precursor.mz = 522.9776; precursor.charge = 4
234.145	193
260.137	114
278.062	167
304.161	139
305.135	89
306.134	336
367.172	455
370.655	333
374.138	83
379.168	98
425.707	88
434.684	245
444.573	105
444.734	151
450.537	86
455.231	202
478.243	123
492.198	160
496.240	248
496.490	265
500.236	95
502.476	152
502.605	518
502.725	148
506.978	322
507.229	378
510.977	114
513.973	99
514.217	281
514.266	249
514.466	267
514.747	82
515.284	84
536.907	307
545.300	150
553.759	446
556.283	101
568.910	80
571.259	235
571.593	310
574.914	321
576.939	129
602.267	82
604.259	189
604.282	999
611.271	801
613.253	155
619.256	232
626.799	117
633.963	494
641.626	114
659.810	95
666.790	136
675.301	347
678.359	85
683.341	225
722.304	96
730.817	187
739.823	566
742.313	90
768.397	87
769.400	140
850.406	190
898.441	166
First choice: unidentified
Precursor neutral mass: 2087.881 Da

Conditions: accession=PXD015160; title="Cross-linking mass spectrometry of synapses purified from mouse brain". The sample derives from Mus musculus. Conditions of this sample: material: hippocampal synaptosomes; treatment: DSSO cross-linking. Enzyme: trypsin. MS2 spectra: CID, acquired on LTQ Orbitrap.